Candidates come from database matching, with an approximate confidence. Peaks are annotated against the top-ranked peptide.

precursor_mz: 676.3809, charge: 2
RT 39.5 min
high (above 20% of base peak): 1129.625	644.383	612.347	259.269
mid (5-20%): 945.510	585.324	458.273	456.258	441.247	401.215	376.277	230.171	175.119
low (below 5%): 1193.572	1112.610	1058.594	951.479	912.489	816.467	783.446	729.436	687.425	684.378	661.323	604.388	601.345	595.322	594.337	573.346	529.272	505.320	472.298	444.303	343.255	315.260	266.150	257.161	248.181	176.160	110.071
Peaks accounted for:
376.28	y1+ +K(tmt)
505.32	y2+ +E
604.39	y3+ +V
343.26	b1+ +(tmt)-I
472.30	b2+ +E
601.35	b3+ +E
687.43	y4-CH4SO+
816.47	y5-CH4SO+
945.51	y6-CH4SO+
684.38	b4-CH4SO+
783.45	b5-CH4SO+
912.49	b6-CH4SO+
315.26	a1+
444.30	a2+
573.35	a3+
644.38	prec-CH4SO++
230.17	whole tag
Hits: {"(tmt)-IEEM(ox)VEK(tmt)": "90%"}
Mods: a TMT 6/10/11-plex tag on the N-terminus, oxidation on M4 and a TMT 6/10/11-plex tag on K7
Formula: C53[13C]8H104N10[15N]2O19S
Calculated monoisotopic mass: 1350.7470 Da
Error: +0.1 ppm
Intensity explained: 29%
Protein match: Ribonuclease Y (rny, O31774)
Protein positions: 284-290
Precursor neutral mass: 1350.747 Da

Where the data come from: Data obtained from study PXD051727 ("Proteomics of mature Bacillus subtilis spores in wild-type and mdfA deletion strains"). The sample comes from Bacillus subtilis PY79. Sample details: strain: PY79; material: mature spores; extract: high pH reversed-phase peptide fraction; fraction: 2. The digesting enzyme was trypsin. These spectra were measured on Orbitrap Fusion.